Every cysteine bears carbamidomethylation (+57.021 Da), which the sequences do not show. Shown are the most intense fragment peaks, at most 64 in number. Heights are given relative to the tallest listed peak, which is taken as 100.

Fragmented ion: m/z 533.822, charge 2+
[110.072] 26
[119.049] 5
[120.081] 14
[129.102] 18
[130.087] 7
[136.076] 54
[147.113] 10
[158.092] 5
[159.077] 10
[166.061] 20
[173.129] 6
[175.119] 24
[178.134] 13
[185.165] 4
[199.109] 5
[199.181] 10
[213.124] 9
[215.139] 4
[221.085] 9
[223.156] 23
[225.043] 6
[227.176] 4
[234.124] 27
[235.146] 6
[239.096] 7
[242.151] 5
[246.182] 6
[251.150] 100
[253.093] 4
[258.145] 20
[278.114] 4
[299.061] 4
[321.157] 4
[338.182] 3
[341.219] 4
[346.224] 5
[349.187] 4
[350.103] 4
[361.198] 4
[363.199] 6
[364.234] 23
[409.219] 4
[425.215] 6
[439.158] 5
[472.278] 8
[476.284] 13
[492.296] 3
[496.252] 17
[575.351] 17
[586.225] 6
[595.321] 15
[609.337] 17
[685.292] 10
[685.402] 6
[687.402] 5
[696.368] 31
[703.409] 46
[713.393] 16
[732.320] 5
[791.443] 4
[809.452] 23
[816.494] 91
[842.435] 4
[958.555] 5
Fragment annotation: {"y1 +R": 175.119, "y3 +ST": 363.199, "y4 +L": 476.284, "y5 +V": 575.351, "y6 +Q": 703.409, "y7 +L": 816.494, "b2 +LH": 251.150, "b3 +L": 364.234, "b4 +Q": 492.296, "y1-NH3": 158.092, "y6-H2O": 685.402, "b3-H2O": 346.224, "a2": 223.156, "int. LQ": 242.151, "int. LQV": 341.219, "imm. H": 110.072}
Best hit: LHLQVLSTR
How sure: near certain, 99%
Chemical formula: C47H83N15O13; Calculated monoisotopic mass: 1065.6295 Da; Bond coverage: 6 of 8; Taxon: Homo sapiens; Observed mass: 1065.629 Da; Order not shown by the fragments: L1-H2, S7-T8

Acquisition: The sample under study is from Homo sapiens. How were the ions fragmented? By HCD.